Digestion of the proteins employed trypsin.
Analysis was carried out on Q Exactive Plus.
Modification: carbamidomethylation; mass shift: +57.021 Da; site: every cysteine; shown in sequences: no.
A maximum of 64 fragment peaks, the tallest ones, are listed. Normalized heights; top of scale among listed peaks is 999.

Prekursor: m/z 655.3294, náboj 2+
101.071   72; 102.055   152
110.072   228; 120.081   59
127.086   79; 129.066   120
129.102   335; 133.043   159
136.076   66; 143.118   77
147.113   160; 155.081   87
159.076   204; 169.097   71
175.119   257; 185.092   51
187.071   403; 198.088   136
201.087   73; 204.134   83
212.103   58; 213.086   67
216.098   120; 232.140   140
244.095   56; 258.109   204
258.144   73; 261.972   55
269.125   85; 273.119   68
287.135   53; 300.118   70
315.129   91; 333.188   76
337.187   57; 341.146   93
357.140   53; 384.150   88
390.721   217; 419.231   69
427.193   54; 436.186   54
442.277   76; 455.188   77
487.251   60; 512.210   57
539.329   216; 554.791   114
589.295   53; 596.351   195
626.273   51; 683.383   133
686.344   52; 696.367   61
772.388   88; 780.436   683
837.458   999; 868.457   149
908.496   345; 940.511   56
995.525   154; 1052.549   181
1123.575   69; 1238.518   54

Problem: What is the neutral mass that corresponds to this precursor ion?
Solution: 1308.644 Da, which is the difference m/z − 1.00728 multiplied by 2.

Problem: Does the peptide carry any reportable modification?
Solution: None.

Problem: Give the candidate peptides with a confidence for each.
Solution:
1. GEAGSAGPSGPPGLR - 99%

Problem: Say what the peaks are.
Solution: 101.071: internal AG-CO; 102.055: imm. E; 127.086: internal GP-CO; 129.066: internal AG; 155.081: internal GP; 159.076: a2; 175.119: y1; 185.092: internal PS; 187.071: b2; 198.088: internal AGS-H2O; 201.087: internal EA; 216.098: internal AGS; 258.109: b3; 273.119: internal GSAG; 287.135: a4; 315.129: b4; 333.188: y7-H2O^2; 384.150: b5-H2O; 390.721: y8^2; 419.231: y9^2; 442.277: y4; 455.188: b6-H2O; 512.210: b7-H2O; 539.329: y5; 596.351: y6; 683.383: y7; 780.436: y8; 837.458: y9; 908.496: y10; 995.525: y11; 1052.549: y12; 1123.575: y13

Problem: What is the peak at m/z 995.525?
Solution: The signal at m/z 995.525 corresponds to y11, namely the last 11 residues (SAGPSGPPGLR), charge 1+.